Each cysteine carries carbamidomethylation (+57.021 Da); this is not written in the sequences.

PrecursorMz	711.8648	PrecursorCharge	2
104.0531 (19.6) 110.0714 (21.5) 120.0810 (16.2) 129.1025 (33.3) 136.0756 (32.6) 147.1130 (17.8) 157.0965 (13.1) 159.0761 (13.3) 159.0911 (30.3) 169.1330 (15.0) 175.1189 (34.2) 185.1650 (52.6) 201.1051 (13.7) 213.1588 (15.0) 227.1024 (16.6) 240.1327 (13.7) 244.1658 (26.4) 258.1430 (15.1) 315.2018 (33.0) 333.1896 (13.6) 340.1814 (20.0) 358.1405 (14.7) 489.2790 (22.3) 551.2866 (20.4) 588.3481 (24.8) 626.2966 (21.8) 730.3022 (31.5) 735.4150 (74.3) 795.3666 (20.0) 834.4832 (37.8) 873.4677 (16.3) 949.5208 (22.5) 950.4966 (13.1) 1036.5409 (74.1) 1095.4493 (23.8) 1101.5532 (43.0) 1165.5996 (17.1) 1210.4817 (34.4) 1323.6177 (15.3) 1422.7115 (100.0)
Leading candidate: VGTESDVFVNTVR (prob. 99%)
PTMs: none
Calculated mass: 1421.7151 Da
Mass error: -0.0 ppm
Explained intensity: 36%
Backbone bonds with an ion: 9 of 12
Observed mass: 1421.715 Da
Peak annotations: 735.42 -> y6 | 1036.54 -> y9 | 834.48 -> y7 | 175.12 -> y1 | 129.10 -> a2 | 588.35 -> y5 | 949.52 -> y8 | 489.28 -> y4 | 1165.60 -> y10 | 120.08 -> F immonium | 258.14 -> b3 | 240.13 -> b3-18 | 157.10 -> b2

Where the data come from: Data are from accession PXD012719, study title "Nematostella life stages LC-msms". The sample derives from Nematostella vectensis. Cleaved with trypsin. MS used: Q Exactive. The software merged each recognised isotope cluster into one peak at charge 1.